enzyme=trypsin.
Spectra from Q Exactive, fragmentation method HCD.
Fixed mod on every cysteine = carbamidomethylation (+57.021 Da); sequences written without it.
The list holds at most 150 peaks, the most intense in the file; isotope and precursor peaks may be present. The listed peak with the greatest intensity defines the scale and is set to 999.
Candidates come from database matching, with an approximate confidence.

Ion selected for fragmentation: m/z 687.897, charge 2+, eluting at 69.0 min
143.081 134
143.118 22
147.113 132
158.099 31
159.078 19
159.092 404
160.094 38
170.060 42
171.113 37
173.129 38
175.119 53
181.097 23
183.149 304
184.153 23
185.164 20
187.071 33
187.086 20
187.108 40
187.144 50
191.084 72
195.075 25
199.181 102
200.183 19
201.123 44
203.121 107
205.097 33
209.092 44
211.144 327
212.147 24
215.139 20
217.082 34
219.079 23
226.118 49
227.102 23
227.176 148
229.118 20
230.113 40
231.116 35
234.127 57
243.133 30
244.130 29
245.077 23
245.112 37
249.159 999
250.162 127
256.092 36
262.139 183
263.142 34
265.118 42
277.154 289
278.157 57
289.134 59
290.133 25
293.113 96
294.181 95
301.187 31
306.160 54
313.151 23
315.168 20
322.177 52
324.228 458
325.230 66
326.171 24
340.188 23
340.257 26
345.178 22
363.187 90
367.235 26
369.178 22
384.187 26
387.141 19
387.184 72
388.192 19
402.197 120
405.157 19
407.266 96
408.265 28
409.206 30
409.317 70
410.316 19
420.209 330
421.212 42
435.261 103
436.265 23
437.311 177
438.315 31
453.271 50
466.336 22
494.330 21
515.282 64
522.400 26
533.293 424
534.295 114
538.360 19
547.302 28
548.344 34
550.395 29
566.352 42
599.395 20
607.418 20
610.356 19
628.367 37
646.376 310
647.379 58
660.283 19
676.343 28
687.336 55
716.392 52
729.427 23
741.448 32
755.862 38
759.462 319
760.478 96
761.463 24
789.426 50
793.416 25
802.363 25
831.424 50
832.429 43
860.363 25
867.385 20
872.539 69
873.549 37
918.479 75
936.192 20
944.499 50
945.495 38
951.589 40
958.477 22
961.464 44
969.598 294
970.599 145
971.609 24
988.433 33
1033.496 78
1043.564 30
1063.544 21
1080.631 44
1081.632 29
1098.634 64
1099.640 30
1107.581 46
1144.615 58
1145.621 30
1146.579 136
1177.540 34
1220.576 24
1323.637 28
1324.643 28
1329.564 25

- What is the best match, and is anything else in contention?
  LYEPILILGTDK
Confidence in the match: 99%

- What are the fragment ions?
  249.159: a2
324.228: int PIL
533.293: y5
420.209: y4
211.144: int PI
759.462: y7
646.376: y6
183.149: int PI-CO
969.598: y9
277.154: b2
262.139: y2
437.311: int PILI
227.176: int IL
970.599: y9 isotope
147.113: y1
250.162: a2 isotope
402.197: y4-H2O
534.295: y5 isotope
199.181: int IL-CO
293.113: int YE
363.187: y3
872.539: y8
325.230: int PIL isotope
515.282: y5-H2O
1098.634: y10
647.379: y6 isotope
278.157: b2 isotope
322.177: int EPI-H2O
453.271: int EPIL
209.092: int EP-H2O
1080.631: y10-H2O
421.212: y4 isotope
265.118: int YE-CO
951.589: y9-H2O
171.113: int LG
628.367: y6-H2O
873.549: y8 isotope
245.112: y2-NH3
217.082: int TD
263.142: y2 isotope
741.448: y7-H2O
438.315: int PILI isotope
1099.640: y10 isotope
550.395: int PILIL
1081.632: y10-H2O isotope
244.130: y2-H2O
340.257: int ILI
212.147: int PI isotope
971.609: y9 2nd isotope
184.153: int PI-CO isotope
227.102: int EP
340.188: int EPI
345.178: y3-H2O
143.118: int LG-CO
607.418: int PILILG
200.183: int IL-CO isotope

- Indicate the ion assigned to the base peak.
  What appears at m/z 249.159 is a2, namely the first 2 residues (LY), charge 1+, minus CO.

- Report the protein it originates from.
  40S ribosomal protein S16 (MMYC01_202604, A0A175WA88), residues 47 to 58.

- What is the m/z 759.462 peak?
  The peak at m/z 759.462 is assigned to y7, which represents the last 7 residues (LILGTDK), charge 1+.

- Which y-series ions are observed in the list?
  y1, y2, y3, y4, y5, y6, y7, y8, y9 and y10.